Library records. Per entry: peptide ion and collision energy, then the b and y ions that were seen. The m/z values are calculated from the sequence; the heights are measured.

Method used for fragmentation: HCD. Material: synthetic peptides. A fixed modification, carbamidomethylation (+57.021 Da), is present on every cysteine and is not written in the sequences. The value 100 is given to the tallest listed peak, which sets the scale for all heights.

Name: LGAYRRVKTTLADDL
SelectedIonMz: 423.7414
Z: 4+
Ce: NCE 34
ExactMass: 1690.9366
mz_array: [573.84,723.41,132.10,630.38,665.90,171.11,482.61,420.59,523.32,247.13,359.21,472.79,644.37,242.15,382.90,488.27,520.95,566.32,561.31,444.27]
intensity_array: [100,92,82,66,62,20,18,17,11,10,8,7,6,6,6,4,4,4,4,4]
annotation: ["b10^2","b13^2","y1","b11^2","b12^2","b2","b13^3","b11^3","b9^2","y2","b6^2","b8^2","y11^2","b3","b10^3","y9^2","b14^3","y10^2","b5","b12^3"]

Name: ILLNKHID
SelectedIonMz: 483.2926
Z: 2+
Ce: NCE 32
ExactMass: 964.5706
mz_array: [739.41,384.19,227.18,426.75,852.49,626.33,370.21,512.28,360.23,719.46,247.13]
intensity_array: [100,69,59,42,39,38,18,14,14,13,9]
annotation: ["y6","y3","b2","y7^2","y7","y5","y6^2","y4","b6^2","b6","y2"]

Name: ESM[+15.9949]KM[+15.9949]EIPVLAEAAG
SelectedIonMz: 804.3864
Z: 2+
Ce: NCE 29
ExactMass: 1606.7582
mz_array: [881.37,631.31,595.79,539.25,1077.50,695.83,727.40,489.72,1190.58,731.35,147.08,768.29,418.19,218.11,1261.62,347.16,531.28,441.19,766.87,1390.66,978.43,364.12]
intensity_array: [100,91,69,63,56,46,34,33,23,18,14,14,13,12,10,10,8,6,4,3,3,3]
annotation: ["b7","b11^2","b10^2","b9^2","b9","b12^2","y8","b8^2","b10","b13^2","y2","b6","y5","y3","b11","y4","y6","b7^2","b14^2","b12","b8","b3"]

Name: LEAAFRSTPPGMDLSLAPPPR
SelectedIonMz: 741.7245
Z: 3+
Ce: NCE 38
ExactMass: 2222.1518
mz_array: [466.28,537.31,737.43,243.13,369.22,369.22,876.46,175.12,650.40,1373.65,233.64,272.17,850.51,1127.58,965.54,1258.62,314.17,385.21,1250.66,674.36,991.02,1096.58,564.30,629.82,973.51,688.38,787.39,269.16]
intensity_array: [100,36,26,21,20,20,20,18,16,13,10,8,7,6,6,5,5,4,4,3,3,3,3,3,3,3,3,2]
annotation: ["y4","y5","y7","b2","y7^2","y3","b8","y1","y6","b13","y4^2","y2","y8","b11","y9","b12","b3","b4","y12","y13^2","y19^2","y10","b11^2","b12^2","b9","b6","b15^2","y5^2"]

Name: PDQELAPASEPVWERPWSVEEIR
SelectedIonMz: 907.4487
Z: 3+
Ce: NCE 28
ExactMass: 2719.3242
mz_array: [1034.02,1069.54,470.19,654.31,341.15,583.27,1126.08,841.94,213.09,1190.60,288.20,949.97,985.49,1312.14,1254.63,175.12,1015.52,906.46,417.25,586.31,1038.47,1038.49,751.36,743.88,650.84,546.29]
intensity_array: [100,36,19,19,16,15,14,7,6,6,5,4,3,2,2,2,2,2,1,1,1,1,1,1,1,1]
annotation: ["y17^2","y18^2","b4","b6","b3","b5","y19^2","y13^2","b2","y20^2","y2","y15^2","y16^2","y22^2","y21^2","y1","y8","y14^2","y3","y9^2","b10","b18^2","b7","y11^2","y10^2","y4"]

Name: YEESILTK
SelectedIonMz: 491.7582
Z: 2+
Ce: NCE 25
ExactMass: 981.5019
mz_array: [690.40,293.11,819.45,561.36,248.16,361.24,147.11,422.16,474.33,509.19,410.23,345.71]
intensity_array: [100,58,37,20,10,8,7,6,3,2,1,1]
annotation: ["y6","b2","y7","y5","y2","y3","y1","b3","y4","b4","y7^2","y6^2"]

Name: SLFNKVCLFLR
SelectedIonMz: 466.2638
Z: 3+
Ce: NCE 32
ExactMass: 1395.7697
mz_array: [708.39,807.45,598.83,468.28,201.12,525.30,590.33,935.55,435.27,548.36,175.12,288.20,1049.59,655.38,689.40,348.19,354.70,218.14,849.43,404.23,555.29,962.51]
intensity_array: [100,82,49,42,34,30,25,24,24,22,19,9,4,2,1,1,1,1,1,1,1,1]
annotation: ["y5","y6","y9^2","y7^2","b2","y8^2","b5","y7","y3","y4","y1","y2","y8","y10^2","b6","b3","y5^2","y3^2","b7","y6^2","b9^2","b8"]

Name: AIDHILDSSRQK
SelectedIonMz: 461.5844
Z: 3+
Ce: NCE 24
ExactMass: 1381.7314
mz_array: [599.81,303.17,542.30,778.41,656.35,185.13,720.36,473.77,833.45,605.34,550.30,618.82,417.23,437.21,300.16,147.11,946.53,518.30,663.38,360.69,389.71,259.66]
intensity_array: [100,31,18,12,11,9,7,7,6,6,6,5,5,4,3,3,2,2,2,2,1,1]
annotation: ["y10^2","y5^2","y9^2","b7","y11^2","b2","y6","y8^2","y7","y5","b5","b11^2","y7^2","b4","b3","y1","y8","y4","b6","y6^2","b7^2","y4^2"]

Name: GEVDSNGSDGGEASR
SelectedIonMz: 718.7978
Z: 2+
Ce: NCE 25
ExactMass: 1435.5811
mz_array: [835.35,625.77,1151.46,1036.43,949.40,187.07,691.30,576.27,778.33,286.14,401.17,333.19,488.20,262.15,602.24,519.25,659.26,175.12,861.32,518.72,1250.52,462.23,1104.41,1175.44,746.30,690.29,475.20,918.34,1262.48,975.36]
intensity_array: [100,94,71,57,54,52,50,39,35,34,31,27,25,22,17,12,10,9,9,8,8,8,7,6,6,4,3,3,2,2]
annotation: ["y9","y13^2","y12","y11","y10","b2","y7","y6","y8","b3","b4","y3","b5","y2","b6","y5","b7","y1","b9","y11^2","y13","y4","b12","b13","b8","y14^2","y10^2","b10","b14","b11"]